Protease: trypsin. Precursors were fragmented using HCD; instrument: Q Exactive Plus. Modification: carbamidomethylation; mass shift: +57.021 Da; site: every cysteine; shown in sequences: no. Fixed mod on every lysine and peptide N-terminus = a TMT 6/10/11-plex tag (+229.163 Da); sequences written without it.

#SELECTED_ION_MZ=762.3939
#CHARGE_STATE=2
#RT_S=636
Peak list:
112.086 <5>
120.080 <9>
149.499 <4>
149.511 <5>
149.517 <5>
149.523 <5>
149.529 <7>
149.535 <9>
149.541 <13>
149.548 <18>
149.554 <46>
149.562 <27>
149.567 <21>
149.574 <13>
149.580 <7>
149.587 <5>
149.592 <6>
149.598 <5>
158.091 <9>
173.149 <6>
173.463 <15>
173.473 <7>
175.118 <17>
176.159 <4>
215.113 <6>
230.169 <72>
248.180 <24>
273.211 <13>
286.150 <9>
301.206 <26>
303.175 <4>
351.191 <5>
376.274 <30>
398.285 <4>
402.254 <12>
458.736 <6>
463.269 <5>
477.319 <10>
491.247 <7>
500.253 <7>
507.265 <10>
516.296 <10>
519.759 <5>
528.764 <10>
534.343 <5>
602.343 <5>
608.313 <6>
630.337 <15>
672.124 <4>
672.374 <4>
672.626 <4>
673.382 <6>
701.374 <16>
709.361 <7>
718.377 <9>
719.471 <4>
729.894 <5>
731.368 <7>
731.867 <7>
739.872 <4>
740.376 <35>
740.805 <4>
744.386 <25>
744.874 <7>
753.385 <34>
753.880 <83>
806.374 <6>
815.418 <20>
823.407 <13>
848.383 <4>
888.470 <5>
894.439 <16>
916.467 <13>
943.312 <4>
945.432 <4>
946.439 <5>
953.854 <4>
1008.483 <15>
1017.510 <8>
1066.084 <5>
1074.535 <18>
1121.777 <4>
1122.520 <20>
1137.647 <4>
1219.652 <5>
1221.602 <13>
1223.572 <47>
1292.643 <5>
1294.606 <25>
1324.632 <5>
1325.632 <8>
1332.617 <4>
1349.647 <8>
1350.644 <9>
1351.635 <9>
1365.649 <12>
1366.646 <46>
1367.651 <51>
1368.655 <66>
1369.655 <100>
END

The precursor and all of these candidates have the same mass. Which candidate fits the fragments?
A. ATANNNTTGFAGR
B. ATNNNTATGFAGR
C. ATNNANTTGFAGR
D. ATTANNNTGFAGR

C. Ion types: b and y; matched: 18 for A, 19 for B, 21 for C and 14 for D.

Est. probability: 0.99
Ion assignments: 112.086 imm R-NH3, 120.080 imm F, 158.091 y1-NH3, 175.118 y1, 215.113 y2-NH3, 230.169 whole tag, 273.211 a1, 286.150 y3-NH3, 301.206 b1, 303.175 y3, 402.254 b2, 507.265 y5, 516.296 b3, 602.343 a4, 608.313 y6, 630.337 b4, 673.382 a5, 701.374 b5, 709.361 y7, 753.385 p-H2O^2, 753.880 p-NH3^2, 806.374 y8-NH3, 815.418 b6, 823.407 y8, 888.470 a7, 894.439 y9, 916.467 b7, 1008.483 y10, 1017.510 b8, 1074.535 b9, 1122.520 y11, 1221.602 b10, 1223.572 y12, 1292.643 b11